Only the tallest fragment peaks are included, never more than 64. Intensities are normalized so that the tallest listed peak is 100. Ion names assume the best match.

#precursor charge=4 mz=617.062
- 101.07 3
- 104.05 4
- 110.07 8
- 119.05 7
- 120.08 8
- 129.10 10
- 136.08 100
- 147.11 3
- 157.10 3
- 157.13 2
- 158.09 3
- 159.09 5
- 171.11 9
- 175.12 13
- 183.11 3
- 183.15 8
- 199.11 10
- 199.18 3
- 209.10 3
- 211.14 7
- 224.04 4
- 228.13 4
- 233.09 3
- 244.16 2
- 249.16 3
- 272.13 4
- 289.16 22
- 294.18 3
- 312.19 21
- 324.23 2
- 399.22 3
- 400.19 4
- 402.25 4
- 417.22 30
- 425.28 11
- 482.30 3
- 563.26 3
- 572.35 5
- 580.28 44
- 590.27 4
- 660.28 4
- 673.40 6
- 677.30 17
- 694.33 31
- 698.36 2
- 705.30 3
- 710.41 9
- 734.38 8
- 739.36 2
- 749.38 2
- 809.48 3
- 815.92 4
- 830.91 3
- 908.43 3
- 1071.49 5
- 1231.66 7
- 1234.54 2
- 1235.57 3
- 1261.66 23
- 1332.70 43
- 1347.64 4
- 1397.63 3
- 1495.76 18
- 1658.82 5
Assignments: 101.07 is imm Q, 110.07 is imm H, 136.08 is imm Y, 158.09 is y1-17, 159.09 is imm W, 171.11 is a2, 175.12 is y1, 183.15 is internal PI-28, 199.11 is b2, 209.10 is internal HA, 211.14 is internal PI, 228.13 is internal LN, 272.13 is y2-17, 289.16 is y2, 294.18 is b3-18, 312.19 is b3, 324.23 is internal PIL, 400.19 is y3-17, 417.22 is y3, 425.28 is b4, 482.30 is b5, 563.26 is y4-17, 580.28 is y4, 677.30 is y5-17, 694.33 is y5, 710.41 is b7, 809.48 is b8, 1261.66 is b11, 1332.70 is b12, 1495.76 is b13, 1658.82 is b14
Possible identities:
#1 TPILGLDVWEHAYYLNYQNR [very strong]
Calculated monoisotopic mass: 2464.2175 Da; Share of listed intensity explained: 78%; Backbone bonds with an ion: 15 of 19; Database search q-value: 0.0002

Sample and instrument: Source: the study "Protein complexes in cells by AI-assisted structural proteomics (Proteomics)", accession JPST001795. Material from Bacillus subtilis subsp. subtilis str. 168 was analysed. Conditions of this sample: strain: 168. The digestion used trypsin. Instrument: Q Exactive.